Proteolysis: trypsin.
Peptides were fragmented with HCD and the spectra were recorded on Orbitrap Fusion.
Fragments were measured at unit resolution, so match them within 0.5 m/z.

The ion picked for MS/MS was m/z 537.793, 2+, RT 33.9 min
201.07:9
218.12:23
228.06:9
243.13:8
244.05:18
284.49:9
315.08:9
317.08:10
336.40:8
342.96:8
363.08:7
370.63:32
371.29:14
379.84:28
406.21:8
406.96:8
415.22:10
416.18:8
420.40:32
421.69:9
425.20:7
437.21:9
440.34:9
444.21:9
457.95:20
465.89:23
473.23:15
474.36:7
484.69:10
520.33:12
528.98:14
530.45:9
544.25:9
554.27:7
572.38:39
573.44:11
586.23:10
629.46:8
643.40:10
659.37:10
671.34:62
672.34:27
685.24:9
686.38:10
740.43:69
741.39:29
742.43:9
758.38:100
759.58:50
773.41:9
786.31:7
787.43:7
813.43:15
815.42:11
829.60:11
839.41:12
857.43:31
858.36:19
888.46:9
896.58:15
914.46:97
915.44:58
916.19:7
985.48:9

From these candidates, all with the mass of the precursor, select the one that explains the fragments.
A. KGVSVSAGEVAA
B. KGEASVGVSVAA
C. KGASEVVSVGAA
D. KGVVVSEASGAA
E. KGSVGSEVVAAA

Final answer: C, KGASEVVSVGAA. Compare the matched b and y ions: 7 for A, 8 for B, 12 for C, 5 for D and 3 for E.

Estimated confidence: 0.99
Peaks accounted for: 218.12 = y3, 317.08 = y4, 473.23 = b5, 572.38 = b6, 671.34 = b7, 336.40 = b7++, 758.38 = b8, 857.43 = b9, 914.46 = b10, 985.48 = b11, 554.27 = b6-H2O, 740.43 = b8-H2O, 839.41 = b9-H2O, 544.25 = a6, 643.40 = a7, 528.98 = p-H2O++, 573.44 = b6 isotope, 672.34 = b7 isotope, 858.36 = b9 isotope, 915.44 = b10 isotope